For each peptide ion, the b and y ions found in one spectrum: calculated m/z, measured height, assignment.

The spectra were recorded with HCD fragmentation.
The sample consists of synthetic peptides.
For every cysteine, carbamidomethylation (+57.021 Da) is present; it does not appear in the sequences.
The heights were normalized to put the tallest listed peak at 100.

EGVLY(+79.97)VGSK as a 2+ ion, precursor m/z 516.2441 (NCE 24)
• mz 147.1128 abund 6 = y1
• mz 187.0713 abund 12 = b2
• mz 234.1448 abund 4 = y2
• mz 286.1397 abund 23 = b3
• mz 291.1663 abund 26 = y3
• mz 373.6779 abund 30 = y6++
• mz 390.2347 abund 50 = y4
• mz 399.2238 abund 13 = b4
• mz 423.2121 abund 22 = y7++
• mz 633.2643 abund 100 = y5
• mz 746.3484 abund 84 = y6
• mz 845.4169 abund 7 = y7
• mz 902.4383 abund 8 = y8

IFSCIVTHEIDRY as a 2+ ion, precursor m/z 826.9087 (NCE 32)
• mz 182.0812 abund 3 = y1
• mz 261.1598 abund 43 = b2
• mz 338.1823 abund 44 = y2
• mz 348.1918 abund 14 = b3
• mz 416.7010 abund 6 = y6++
• mz 453.2092 abund 11 = y3
• mz 467.2249 abund 9 = y7++
• mz 508.2224 abund 23 = b4
• mz 516.7591 abund 5 = y8++
• mz 566.2933 abund 20 = y4
• mz 573.3011 abund 10 = y9++
• mz 621.3065 abund 8 = b5
• mz 653.3165 abund 22 = y10++
• mz 695.3359 abund 32 = y5
• mz 696.8325 abund 65 = y11++
• mz 720.3749 abund 2 = b6
• mz 736.3718 abund 8 = b12++
• mz 770.3666 abund 54 = y12++
• mz 832.3948 abund 58 = y6
• mz 933.4424 abund 100 = y7
• mz 958.4815 abund 3 = b8
• mz 1032.5109 abund 91 = y8
• mz 1087.5240 abund 5 = b9
• mz 1145.5950 abund 32 = y9
• mz 1200.6082 abund 2 = b10
• mz 1305.6256 abund 18 = y10
• mz 1315.6351 abund 4 = b11
• mz 1392.6576 abund 53 = y11
• mz 1539.7261 abund 6 = y12

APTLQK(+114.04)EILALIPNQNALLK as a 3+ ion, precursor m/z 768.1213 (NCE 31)
• mz 147.1128 abund 2 = y1
• mz 169.0972 abund 2 = b2
• mz 260.1969 abund 1 = y2
• mz 270.1448 abund 2 = b3
• mz 383.2289 abund 2 = b4
• mz 441.7376 abund 1 = b7++
• mz 444.3181 abund 1 = y4
• mz 449.2613 abund 29 = y8++
• mz 498.2797 abund 4 = b8++
• mz 505.8033 abund 4 = y9++
• mz 511.2875 abund 7 = b5
• mz 554.8217 abund 8 = b9++
• mz 558.3610 abund 2 = y5
• mz 590.3402 abund 23 = b10++
• mz 597.8639 abund 1 = y11++
• mz 646.8823 abund 11 = b11++
• mz 686.4196 abund 3 = y6
• mz 703.4243 abund 1 = b12++
• mz 753.4254 abund 2 = b6
• mz 800.4625 abund 5 = y7
• mz 882.4680 abund 5 = b7
• mz 897.5153 abund 100 = y8
• mz 995.5520 abund 6 = b8
• mz 1010.5993 abund 9 = y9
• mz 1108.6361 abund 4 = b9
• mz 1123.6833 abund 3 = y10
• mz 1179.6732 abund 8 = b10
• mz 1194.7205 abund 3 = y11
• mz 1292.7572 abund 8 = b11
• mz 1405.8413 abund 3 = b12

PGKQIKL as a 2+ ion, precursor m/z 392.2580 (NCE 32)
• mz 132.1019 abund 38 = y1
• mz 155.0815 abund 14 = b2
• mz 260.1969 abund 46 = y2
• mz 283.1765 abund 39 = b3
• mz 326.7107 abund 59 = b6++
• mz 343.7316 abund 3 = y6++
• mz 373.2809 abund 11 = y3
• mz 411.2350 abund 100 = b4
• mz 501.3395 abund 8 = y4
• mz 524.3191 abund 50 = b5
• mz 629.4344 abund 12 = y5
• mz 652.4141 abund 5 = b6
• mz 686.4559 abund 58 = y6

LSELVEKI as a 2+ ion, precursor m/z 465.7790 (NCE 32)
• mz 132.1019 abund 83 = y1
• mz 201.1234 abund 89 = b2
• mz 260.1969 abund 53 = y2
• mz 330.1660 abund 69 = b3
• mz 389.2395 abund 51 = y3
• mz 488.3079 abund 26 = y4
• mz 601.3920 abund 35 = y5
• mz 730.4345 abund 41 = y6
• mz 799.4560 abund 25 = b7
• mz 817.4666 abund 100 = y7

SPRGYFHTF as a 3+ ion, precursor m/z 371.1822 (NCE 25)
• mz 166.0863 abund 19 = y1
• mz 171.1002 abund 2 = b3++
• mz 185.0921 abund 1 = b2
• mz 281.1426 abund 1 = b5++
• mz 386.1767 abund 8 = y6++
• mz 398.2146 abund 3 = b4
• mz 404.1928 abund 5 = y3
• mz 423.2063 abund 11 = b7++
• mz 464.2272 abund 14 = y7++
• mz 473.7301 abund 10 = b8++
• mz 512.7536 abund 100 = y8++
• mz 551.2612 abund 9 = y4
• mz 561.2780 abund 3 = b5
• mz 708.3464 abund 14 = b6
• mz 771.3461 abund 2 = y6